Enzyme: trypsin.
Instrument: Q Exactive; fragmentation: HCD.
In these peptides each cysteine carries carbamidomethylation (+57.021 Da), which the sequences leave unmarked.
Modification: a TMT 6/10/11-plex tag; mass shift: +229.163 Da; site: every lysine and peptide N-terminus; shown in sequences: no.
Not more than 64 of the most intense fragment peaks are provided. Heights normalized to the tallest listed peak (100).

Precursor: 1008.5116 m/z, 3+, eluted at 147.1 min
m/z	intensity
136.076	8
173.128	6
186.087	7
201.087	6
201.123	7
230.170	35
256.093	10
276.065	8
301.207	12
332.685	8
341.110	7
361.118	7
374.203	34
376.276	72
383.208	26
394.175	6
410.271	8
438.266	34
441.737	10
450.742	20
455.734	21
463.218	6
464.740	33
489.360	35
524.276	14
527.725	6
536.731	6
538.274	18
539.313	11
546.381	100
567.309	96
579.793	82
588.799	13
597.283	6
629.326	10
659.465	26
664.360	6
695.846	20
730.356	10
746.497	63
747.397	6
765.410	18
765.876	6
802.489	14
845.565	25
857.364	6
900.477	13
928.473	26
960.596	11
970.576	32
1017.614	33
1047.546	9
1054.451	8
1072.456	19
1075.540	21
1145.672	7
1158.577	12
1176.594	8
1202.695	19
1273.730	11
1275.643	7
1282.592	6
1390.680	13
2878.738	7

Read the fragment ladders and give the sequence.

Converting the precursor at m/z 1008.5116 (3+) to neutral mass gives 3022.513 Da.

In the y series, reading runs from the C-terminus and begins at water plus a proton (19.018):
y1 376.276: +357.258 = K(+229.16)
y2 489.360: +113.084 = L/I
y3 546.381: +57.021 = G
y4 659.465: +113.084 = L/I
y5 746.497: +87.032 = S
y6 845.565: +99.068 = V
y7 960.596: +115.031 = D
y8 1017.614: +57.018 = G
y9 1145.672: +128.058 = Q
y10 1202.695: +57.023 = G
y11 1273.730: +71.035 = A
Step from the last y ion to MH+: 1749.79 = a gap of unknown composition

The b series goes from the N-terminus, and its starting value is a proton (1.007):
b1 301.207: +300.200 = A with the terminal +229.16
b2 438.266: +137.059 = H
b3 567.309: +129.043 = E
b4 664.360: +97.051 = P
b5 765.410: +101.050 = T
b6 928.473: +163.063 = Y
b7 1075.540: +147.067 = F
b8 1176.594: +101.054 = T
b10 1390.680: +214.086 = a gap, perhaps D + V

From b 1390.680, y 1273.730 and the neutral mass: 360.12 = a gap of unknown composition

What the steps support is AHEPTYFT<214.086><360.12>AGQGDVSLGLK; they leave the rest open. I and L are not distinguished.

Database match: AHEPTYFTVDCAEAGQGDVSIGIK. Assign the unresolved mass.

The gap of 214.086 is VD, calculated 214.095.
The gap of 360.12 is C[Carbamidomethyl]AE, calculated 360.110.
The peptide's calculated mass is 3022.511 Da.

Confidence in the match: very high
Matched peaks: 376.276 y1 +K | 489.360 y2 +I | 546.381 y3 +G | 659.465 y4 +I | 746.497 y5 +S | 845.565 y6 +V | 960.596 y7 +D | 1017.614 y8 +G | 1145.672 y9 +Q | 1202.695 y10 +G | 1273.730 y11 +A | 301.207 b1 +A | 438.266 b2 +H | 567.309 b3 +E | 664.360 b4 +P | 332.685 b4^2 | 765.410 b5 +T | 383.208 b5^2 | 928.473 b6 +Y | 464.740 b6^2 | 1075.540 b7 +F | 538.274 b7^2 | 1176.594 b8 +T | 588.799 b8^2 | 1390.680 b10 +VD | 695.846 b10^2 | 747.397 b5-H2O | 374.203 b5-H2O^2 | 455.734 b6-H2O^2 | 1158.577 b8-H2O | 579.793 b8-H2O^2 | 629.326 b9-H2O^2 | 410.271 a2 | 539.313 a3 | 900.477 a6 | 1047.546 a7 | 173.128 internal TV-CO | 186.087 internal GQ | 201.087 internal AE | 201.123 internal TV | 276.065 internal DC | 361.118 internal CAE | 463.218 internal FTVD | 136.076 immonium Y | 230.170 cleaved tag